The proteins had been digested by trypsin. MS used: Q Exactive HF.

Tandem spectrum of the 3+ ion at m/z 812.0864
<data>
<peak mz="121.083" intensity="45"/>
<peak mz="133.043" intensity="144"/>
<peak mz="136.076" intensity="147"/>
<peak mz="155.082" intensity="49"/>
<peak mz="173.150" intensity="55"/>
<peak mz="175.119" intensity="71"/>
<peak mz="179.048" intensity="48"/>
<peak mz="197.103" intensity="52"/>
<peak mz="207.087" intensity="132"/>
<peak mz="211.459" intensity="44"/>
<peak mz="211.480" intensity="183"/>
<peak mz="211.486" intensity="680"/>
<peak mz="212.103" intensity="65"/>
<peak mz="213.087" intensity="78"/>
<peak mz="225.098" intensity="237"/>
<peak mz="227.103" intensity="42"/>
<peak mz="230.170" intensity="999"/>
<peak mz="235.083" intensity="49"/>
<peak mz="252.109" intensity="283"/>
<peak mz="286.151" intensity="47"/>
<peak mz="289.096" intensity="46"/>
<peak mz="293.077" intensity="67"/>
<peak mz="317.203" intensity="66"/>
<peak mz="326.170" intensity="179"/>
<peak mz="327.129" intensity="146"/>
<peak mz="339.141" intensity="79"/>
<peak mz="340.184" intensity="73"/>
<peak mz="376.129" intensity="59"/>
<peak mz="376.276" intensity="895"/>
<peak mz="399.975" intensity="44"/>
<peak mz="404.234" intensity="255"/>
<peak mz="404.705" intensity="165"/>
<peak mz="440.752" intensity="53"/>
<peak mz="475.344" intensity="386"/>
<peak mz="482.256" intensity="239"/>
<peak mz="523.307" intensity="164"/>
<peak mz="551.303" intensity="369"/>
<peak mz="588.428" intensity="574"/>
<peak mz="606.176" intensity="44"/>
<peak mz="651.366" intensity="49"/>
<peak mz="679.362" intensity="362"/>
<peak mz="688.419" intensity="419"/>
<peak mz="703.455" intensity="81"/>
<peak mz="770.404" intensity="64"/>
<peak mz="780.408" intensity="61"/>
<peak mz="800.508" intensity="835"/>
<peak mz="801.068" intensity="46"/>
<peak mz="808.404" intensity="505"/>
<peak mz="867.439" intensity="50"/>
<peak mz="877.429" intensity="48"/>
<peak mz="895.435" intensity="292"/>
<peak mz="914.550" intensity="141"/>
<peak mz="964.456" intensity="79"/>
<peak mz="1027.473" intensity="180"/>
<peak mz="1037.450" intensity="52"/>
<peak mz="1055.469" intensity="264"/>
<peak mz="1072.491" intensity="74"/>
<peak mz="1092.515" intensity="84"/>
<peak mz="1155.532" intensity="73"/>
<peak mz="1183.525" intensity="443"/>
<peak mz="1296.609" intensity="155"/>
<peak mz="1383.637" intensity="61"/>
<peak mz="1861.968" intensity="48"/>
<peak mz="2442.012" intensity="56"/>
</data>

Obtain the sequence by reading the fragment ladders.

Precursor m/z 812.0864 at 3+ works out to 2433.237 Da neutral mass.

From a start of water plus a proton (19.018), the y ions read from the C-terminal end:
y1 376.276: +357.258 = K(+229.16)
y2 475.344: +99.068 = V
y3 588.428: +113.084 = L/I
y4 703.455: +115.027 = D
y5 800.508: +97.053 = P
y6 914.550: +114.042 = N
From the final y ion to the full peptide (MH+): 1519.69 = an unassigned stretch

In the b series, reading runs from the N-terminus and begins at a proton (1.007):
b1 317.203: +316.196 = S with the terminal +229.16
b2 404.234: +87.031 = S
b3 551.303: +147.069 = F
b4 679.362: +128.059 = Q
b5 808.404: +129.042 = E
b6 895.435: +87.031 = S
b7 1055.469: +160.034 = C(+57.02)
b8 1183.525: +128.056 = Q
b9 1296.609: +113.084 = L/I
b10 1383.637: +87.028 = S

Across the two ladders, b 1383.637 to the complement of y 914.550: 137.06 = H

The peptide comes out as [TMT6plex]-SSFQESC[Carbamidomethyl]QISHNPDIVK[TMT6plex], calculated mass 2433.236 Da. The masses do not tell L from I, so that choice is not read from the ladders.

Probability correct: 0.99
Ions assigned: 376.276: y1 | 475.344: y2 | 588.428: y3 | 703.455: y4 | 800.508: y5 | 914.550: y6 | 770.404: y11²⁺ | 317.203: b1 | 404.234: b2 | 551.303: b3 | 679.362: b4 | 808.404: b5 | 895.435: b6 | 1055.469: b7 | 1183.525: b8 | 1296.609: b9 | 1383.637: b10 | 877.429: b6-H2O | 1037.450: b7-H2O | 523.307: a3 | 651.366: a4 | 780.408: a5 | 867.439: a6 | 1027.473: a7 | 1155.532: a8 | 197.103: internal-SH-CO | 207.087: internal-SH-H2O | 212.103: internal-NP | 213.087: internal-PD | 225.098: internal-SH | 252.109: internal-HN | 289.096: internal-C[Carbamidomethyl]Q | 326.170: internal-PDI | 327.129: internal-NPD | 339.141: internal-SHN | 376.129: internal-SC[Carbamidomethyl]Q | 133.043: imm. C(cam) | 230.170: whole tag